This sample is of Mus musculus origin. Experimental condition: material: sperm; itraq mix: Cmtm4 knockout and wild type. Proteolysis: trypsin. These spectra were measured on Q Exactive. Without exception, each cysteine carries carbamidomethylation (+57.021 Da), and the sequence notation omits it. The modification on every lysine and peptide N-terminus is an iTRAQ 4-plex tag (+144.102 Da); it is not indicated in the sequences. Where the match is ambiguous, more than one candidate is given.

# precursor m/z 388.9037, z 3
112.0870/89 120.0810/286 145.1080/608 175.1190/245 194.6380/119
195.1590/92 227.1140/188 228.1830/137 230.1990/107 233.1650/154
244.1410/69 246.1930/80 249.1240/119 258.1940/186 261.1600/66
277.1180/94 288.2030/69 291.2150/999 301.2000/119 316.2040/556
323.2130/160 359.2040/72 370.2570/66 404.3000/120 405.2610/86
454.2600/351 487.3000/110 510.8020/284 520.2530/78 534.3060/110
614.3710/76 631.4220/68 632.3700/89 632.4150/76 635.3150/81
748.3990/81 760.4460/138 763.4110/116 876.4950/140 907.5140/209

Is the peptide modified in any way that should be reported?
Negative.

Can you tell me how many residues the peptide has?
A total of 7 residues.

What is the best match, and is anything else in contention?
  IFESRPK (high)

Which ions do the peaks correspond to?
mz,ion
112.09,imm. R-NH3
120.08,imm. F
145.11,intact tag
194.64,y2²⁺
230.20,a1
244.14,internal SR
249.12,internal FE-CO
258.19,b1
277.12,internal FE
291.22,y1
316.20,y4²⁺
370.26,y2-H2O
405.26,b2
454.26,y6²⁺
520.25,internal FESR
534.31,b3
614.37,y4-NH3
760.45,y5
907.51,y6